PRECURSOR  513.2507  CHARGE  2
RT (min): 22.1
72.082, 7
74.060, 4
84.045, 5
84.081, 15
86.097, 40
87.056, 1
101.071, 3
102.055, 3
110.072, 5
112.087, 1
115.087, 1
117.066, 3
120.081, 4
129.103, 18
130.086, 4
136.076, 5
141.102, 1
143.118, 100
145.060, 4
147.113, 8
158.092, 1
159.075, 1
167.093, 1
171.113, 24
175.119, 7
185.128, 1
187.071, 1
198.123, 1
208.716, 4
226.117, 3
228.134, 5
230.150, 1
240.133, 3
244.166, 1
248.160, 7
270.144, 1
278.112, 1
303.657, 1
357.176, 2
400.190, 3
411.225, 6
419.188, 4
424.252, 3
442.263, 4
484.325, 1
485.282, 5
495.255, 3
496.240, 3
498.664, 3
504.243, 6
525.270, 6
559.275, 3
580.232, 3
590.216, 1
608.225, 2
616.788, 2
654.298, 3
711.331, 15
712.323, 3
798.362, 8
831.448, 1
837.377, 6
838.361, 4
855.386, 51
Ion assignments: 147.113 (y1), 248.160 (y2), 411.225 (y3), 525.270 (y4), 711.331 (y6), 798.362 (y7), 855.386 (y8), 171.113 (b2), 228.134 (b3), 129.103 (y1-18), 130.086 (y1-17), 230.150 (y2-18), 837.377 (y8-18), 838.361 (y8-17), 419.188 (y8-18(2+)), 143.118 (a2), 504.243 (p-18(2+)), 117.066 (internal-GS-28), 145.060 (internal-GS), 159.075 (internal-GE-28), 187.071 (internal-GE), 278.112 (internal-NY), 74.060 (imm T), 84.045 (imm E-18), 84.081 (imm K-17), 86.097 (imm L/I), 87.056 (imm N), 102.055 (imm E), 136.076 (imm Y)
Interpretation: GLGSGENYTK [secure, 99%]
Mods: none
Molecular formula: C43H68N12O17
Precursor mass error: +4.2 ppm
Matched intensity: 79%
Backbone bonds with an ion: 7 of 9
Precursor neutral mass: 1024.487 Da

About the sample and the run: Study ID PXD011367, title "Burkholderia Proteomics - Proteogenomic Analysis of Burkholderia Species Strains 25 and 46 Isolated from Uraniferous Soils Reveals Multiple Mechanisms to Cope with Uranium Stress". Species: Burkholderia sp. H5.7(2011). The sample: strain: SRS-46; genome: SAMN08567954; material: cells; treatment: uranyl nitrate; dose: 1000 µM uranium; time: 1 day; medium: 4 M medium with 0.04% yeast extract. The proteins were cleaved with trypsin. MS instrument: Q Exactive.